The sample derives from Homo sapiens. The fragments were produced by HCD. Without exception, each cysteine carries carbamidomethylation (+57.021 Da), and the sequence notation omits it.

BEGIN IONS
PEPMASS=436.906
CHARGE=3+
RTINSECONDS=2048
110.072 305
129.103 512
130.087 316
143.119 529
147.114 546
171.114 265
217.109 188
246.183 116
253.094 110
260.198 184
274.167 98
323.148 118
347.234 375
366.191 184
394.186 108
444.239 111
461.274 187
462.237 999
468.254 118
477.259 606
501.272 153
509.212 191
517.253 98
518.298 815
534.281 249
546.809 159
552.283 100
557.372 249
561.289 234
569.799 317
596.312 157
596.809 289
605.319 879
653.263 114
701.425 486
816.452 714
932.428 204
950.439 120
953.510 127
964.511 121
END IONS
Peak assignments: 147.114 is y1 +K, 260.198 is y2 +I, 347.234 is y3 +S, 557.372 is y5 +PL, 701.425 is y7 +GS, 816.452 is y8 +N[Deamidated], 953.510 is y9 +H, 477.259 is y9^2, 534.281 is y10^2 +N, 569.799 is y11^2 +A, 605.319 is y12^2 +A, 171.114 is b2 +VA, 129.103 is y1-H2O, 130.087 is y1-NH3, 468.254 is y9-H2O^2, 561.289 is y11-NH3^2, 596.312 is y12-H2O^2, 596.809 is y12-NH3^2, 143.119 is a2, 253.094 is int. HN[Deamidated], 323.148 is int. ANH, 394.186 is int. AANH, 110.072 is imm H
Suggested sequence: VAANHN[Deamidated]GSPLSIK
Chance of being right: 99%
Backbone bonds with an ion: 10 of 12 | From protein: Uridine 5'-monophosphate synthase (UMPS, P11172) | Residues: 207-219 | Taxon: Homo sapiens